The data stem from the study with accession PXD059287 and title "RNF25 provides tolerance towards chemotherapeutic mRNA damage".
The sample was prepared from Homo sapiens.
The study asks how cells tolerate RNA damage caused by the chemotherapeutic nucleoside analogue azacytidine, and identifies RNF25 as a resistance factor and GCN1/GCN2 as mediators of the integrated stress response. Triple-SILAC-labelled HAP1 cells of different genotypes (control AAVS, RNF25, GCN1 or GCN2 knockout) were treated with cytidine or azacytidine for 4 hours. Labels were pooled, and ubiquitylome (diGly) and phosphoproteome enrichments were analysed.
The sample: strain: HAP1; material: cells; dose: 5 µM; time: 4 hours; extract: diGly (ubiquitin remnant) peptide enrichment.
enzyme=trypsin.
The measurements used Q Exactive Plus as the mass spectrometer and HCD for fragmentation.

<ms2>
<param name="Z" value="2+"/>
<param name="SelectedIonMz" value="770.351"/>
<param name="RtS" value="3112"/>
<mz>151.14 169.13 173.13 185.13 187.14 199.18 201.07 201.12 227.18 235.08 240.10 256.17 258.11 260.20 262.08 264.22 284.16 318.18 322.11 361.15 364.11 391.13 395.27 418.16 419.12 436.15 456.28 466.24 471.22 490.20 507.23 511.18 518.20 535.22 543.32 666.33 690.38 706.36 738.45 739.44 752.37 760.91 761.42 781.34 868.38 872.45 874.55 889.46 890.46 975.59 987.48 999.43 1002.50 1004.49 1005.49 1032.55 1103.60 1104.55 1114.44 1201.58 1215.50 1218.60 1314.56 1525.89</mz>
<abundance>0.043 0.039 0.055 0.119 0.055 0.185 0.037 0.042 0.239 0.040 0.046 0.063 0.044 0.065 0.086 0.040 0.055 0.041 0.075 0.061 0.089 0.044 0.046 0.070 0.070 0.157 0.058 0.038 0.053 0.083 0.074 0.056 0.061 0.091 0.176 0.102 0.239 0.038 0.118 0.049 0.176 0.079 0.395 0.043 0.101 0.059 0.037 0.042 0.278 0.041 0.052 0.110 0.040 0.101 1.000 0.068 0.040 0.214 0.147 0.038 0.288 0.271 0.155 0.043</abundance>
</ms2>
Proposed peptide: SSM[Oxidation]NVDEAFSSLAR[Label:13C(6)15N(4)] (99%)
Modifications: oxidation on M3 and a heavy SILAC label on R14 | Chemical formula: C56[13C]6H100N14[15N]4O25S | Share of listed intensity explained: 55% | Bonds covered: 10 of 13 | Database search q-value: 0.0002 | Source protein: Ras-related protein Rab-13 (RAB13, P51153)
What each peak is: 173.13 (internal-SL-CO), 185.13 (y1+), 201.12 (internal-SL), 235.08 (internal-SM[Oxidation]), 256.17 (y2+), 258.11 (b3-CH4SO+), 262.08 (internal-M[Oxidation]N), 322.11 (b3+), 361.15 (internal-M[Oxidation]NV), 419.12 (b4-NH3+), 436.15 (b4+), 456.28 (y4+), 471.22 (b5-CH4SO+), 518.20 (b5-NH3+), 535.22 (b5+), 543.32 (y5+), 690.38 (y6+), 761.42 (y7+), 872.45 (y8-H2O+), 890.46 (y8+), 987.48 (y9-H2O+), 1005.49 (y9+), 1104.55 (y10+), 1201.58 (y11-NH3+), 1218.60 (y11+)